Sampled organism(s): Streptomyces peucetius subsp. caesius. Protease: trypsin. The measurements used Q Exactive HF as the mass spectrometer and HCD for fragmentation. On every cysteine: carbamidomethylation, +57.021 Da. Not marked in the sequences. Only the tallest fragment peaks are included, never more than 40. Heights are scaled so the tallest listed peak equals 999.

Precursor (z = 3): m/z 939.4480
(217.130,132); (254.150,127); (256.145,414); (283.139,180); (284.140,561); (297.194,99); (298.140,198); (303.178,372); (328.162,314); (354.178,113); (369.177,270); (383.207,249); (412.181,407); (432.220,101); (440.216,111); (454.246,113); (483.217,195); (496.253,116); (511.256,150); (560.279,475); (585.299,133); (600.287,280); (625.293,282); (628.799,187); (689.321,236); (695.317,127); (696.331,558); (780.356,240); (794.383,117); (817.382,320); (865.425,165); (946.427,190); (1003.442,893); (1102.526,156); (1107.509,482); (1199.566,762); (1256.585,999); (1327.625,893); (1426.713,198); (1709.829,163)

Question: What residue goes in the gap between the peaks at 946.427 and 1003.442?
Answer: The gap equals 57.015 and corresponds to glycine (G), which has a residue mass of 57.021.

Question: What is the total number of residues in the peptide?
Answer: Its length is 28 residues.

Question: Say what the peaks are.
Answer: 303.178 (y2); 432.220 (y3); 560.279 (y5); 689.321 (y6); 817.382 (y7); 946.427 (y8); 1003.442 (y9); 1199.566 (y11); 600.287 (y11++); 1256.585 (y12); 628.799 (y12++); 1327.625 (y13); 1709.829 (y16); 328.162 (b4); 496.253 (b6); 625.293 (b7); 696.331 (b8); 1107.509 (b12); 254.150 (internal-GPV); 256.145 (internal-PW-CO); 283.139 (internal-GQP); 284.140 (internal-PW); 298.140 (internal-PAE); 354.178 (internal-AGQP); 369.177 (internal-PAEA); 383.207 (internal-PWV); 412.181 (internal-PGQE); 454.246 (internal-PWVA); 695.317 (internal-PGQEPW)

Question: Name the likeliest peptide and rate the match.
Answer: AAGQPAEAPGQEPWVAGPVGEQEGAEQR (99%)

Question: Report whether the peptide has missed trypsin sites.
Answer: Zero.